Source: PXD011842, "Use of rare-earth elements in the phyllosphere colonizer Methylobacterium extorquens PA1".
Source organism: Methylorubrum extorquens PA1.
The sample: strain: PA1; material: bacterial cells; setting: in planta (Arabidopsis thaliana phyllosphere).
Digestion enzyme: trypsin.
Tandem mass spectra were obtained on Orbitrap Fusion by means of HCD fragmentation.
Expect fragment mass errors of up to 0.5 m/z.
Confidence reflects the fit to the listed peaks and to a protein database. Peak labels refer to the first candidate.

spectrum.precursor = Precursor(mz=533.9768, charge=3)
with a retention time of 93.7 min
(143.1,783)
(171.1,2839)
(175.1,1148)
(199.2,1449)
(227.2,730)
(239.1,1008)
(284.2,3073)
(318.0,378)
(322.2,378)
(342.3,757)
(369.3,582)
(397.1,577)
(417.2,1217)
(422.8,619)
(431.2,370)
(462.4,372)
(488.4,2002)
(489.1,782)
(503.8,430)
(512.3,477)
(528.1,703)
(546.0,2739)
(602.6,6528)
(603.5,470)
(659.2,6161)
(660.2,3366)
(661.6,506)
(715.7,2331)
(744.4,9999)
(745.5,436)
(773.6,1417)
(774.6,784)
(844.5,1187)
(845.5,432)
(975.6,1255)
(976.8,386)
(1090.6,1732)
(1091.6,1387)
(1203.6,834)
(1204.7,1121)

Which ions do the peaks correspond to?
143.1 = a_2+, 171.1 = b_2+, 175.1 = y_1+, 199.2 = b_4++, 284.2 = b_3+, 369.3 = a_4+, 397.1 = b_4+, 417.2 = y_3+, 422.8 = y_7++, 488.4 = y_8++, 528.1 = precursor-H2O+++, 546.0 = y_9++, 602.6 = y_10++, 659.2 = y_11++, 715.7 = y_12++, 773.6 = y_6+, 774.6 = y_6+ M+1, 844.5 = y_7+, 845.5 = y_7+ M+1, 975.6 = y_8+, 976.8 = y_8+ M+1, 1090.6 = y_9+, 1091.6 = y_9+ M+1, 1203.6 = y_10+

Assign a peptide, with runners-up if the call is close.
IGLLLDMALKDLER
Confidence in the match: very high
Alternatives: none

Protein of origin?
DNA-directed RNA polymerase subunit beta' (rpoC, A9W8N9), residues 125 to 138.

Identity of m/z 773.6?
Ion: y_6+. m/z: 773.6. Corresponds to the last 6 residues (LKDLER), charge 1+.

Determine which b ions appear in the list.
b2, b3 and b4.

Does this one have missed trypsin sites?
The enzyme failed to cut after K10, giving a count of 1.